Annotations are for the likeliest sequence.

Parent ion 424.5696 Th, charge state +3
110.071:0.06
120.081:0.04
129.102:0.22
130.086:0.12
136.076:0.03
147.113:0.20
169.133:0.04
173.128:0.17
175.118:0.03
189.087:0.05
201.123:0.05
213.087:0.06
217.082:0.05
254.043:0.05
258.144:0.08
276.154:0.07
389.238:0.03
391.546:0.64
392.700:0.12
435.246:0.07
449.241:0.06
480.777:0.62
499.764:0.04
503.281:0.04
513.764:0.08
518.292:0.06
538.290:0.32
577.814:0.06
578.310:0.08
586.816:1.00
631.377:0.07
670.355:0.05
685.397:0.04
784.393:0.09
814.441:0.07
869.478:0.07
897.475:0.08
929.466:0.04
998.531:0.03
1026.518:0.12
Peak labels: [(147.113, "y1 +K"), (276.154, "y2 +E"), (389.238, "y3 +L"), (503.281, "y4 +N"), (480.777, "y8²⁺"), (538.290, "y9²⁺ +D"), (586.816, "y10²⁺ +P"), (391.546, "y10³⁺"), (129.102, "y1-H2O"), (130.086, "y1-NH3"), (258.144, "y2-H2O"), (577.814, "y10-H2O²⁺"), (169.133, "a2"), (173.128, "int(SL-CO)"), (189.087, "int(DT-CO)"), (201.123, "int(SL)"), (213.087, "int(PD)"), (217.082, "int(DT)"), (670.355, "int(PDTRSL)"), (578.310, "y10-H2O²⁺ iso1")]
Call: VPDTRSLNLEK
Confidence: 0.99
Calculated monoisotopic mass: 1270.6881 Da; Protein: Thioredoxin reductase 2, mitochondrial (TXNRD2, Q9NNW7); Taxon: Homo sapiens; Residues the ladder does not order: T4-L7

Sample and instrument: The sample under study is from Homo sapiens. Proteolytic enzyme: trypsin. Acquired with HCD fragmentation.